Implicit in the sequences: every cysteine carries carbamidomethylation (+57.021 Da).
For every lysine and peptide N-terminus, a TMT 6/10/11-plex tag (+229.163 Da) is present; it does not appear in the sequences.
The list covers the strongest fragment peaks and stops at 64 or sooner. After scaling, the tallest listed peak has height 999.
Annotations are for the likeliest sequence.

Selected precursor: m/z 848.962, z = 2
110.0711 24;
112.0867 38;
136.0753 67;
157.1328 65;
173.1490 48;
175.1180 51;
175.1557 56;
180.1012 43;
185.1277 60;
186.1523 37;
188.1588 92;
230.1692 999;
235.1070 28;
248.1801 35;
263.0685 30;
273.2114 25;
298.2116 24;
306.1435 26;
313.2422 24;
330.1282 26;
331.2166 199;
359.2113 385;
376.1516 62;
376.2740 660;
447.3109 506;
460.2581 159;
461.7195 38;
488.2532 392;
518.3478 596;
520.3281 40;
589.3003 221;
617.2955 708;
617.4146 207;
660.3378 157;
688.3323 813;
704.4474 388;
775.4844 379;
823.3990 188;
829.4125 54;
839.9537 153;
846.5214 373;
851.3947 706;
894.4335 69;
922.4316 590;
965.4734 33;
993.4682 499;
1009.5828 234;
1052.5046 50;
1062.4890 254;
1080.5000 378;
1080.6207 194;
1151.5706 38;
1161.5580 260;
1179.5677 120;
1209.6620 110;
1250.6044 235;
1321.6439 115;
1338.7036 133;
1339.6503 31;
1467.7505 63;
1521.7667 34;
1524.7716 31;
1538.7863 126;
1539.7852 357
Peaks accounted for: 136.0753 -> immonium Y | 230.1692 -> cleaved tag | 235.1070 -> int AY | 306.1435 -> int AYA | 330.1282 -> int EEA | 331.2166 -> a_1 | 359.2113 -> b_1 | 376.2740 -> y_1 | 447.3109 -> y_2 | 460.2581 -> a_2 | 488.2532 -> b_2 | 518.3478 -> y_3 | 589.3003 -> a_3 | 617.2955 -> b_3 | 617.4146 -> y_4 | 660.3378 -> a_4 | 688.3323 -> b_4 | 704.4474 -> y_5 | 775.4844 -> y_6 | 823.3990 -> a_5 | 839.9537 -> parent-H2O++ | 846.5214 -> y_7 | 851.3947 -> b_5 | 894.4335 -> a_6 | 922.4316 -> b_6 | 965.4734 -> a_7 | 993.4682 -> b_7 | 1009.5828 -> y_8 | 1052.5046 -> a_8 | 1062.4890 -> b_8-H2O | 1080.5000 -> b_8 | 1080.6207 -> y_9 | 1151.5706 -> a_9 | 1161.5580 -> b_9-H2O | 1179.5677 -> b_9 | 1209.6620 -> y_10 | 1250.6044 -> b_10 | 1321.6439 -> b_11 | 1338.7036 -> y_11
Likeliest peptide: EEEAYAASVAAK
P(correct): 0.99
Modified residues: only the fixed ones | Molecular formula: C69[13C]8H123N15[15N]2O25 | Share of listed intensity explained: 89% | Taxon: Chlamydomonas reinhardtii | Neutral mass: 1695.909 Da

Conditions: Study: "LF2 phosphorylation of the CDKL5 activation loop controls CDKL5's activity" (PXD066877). Sample source (organism): Chlamydomonas reinhardtii. Recorded for this sample: method: TMT 6-plex, Q Exactive Plus. The proteins were cleaved with trypsin. Fragmentation: HCD.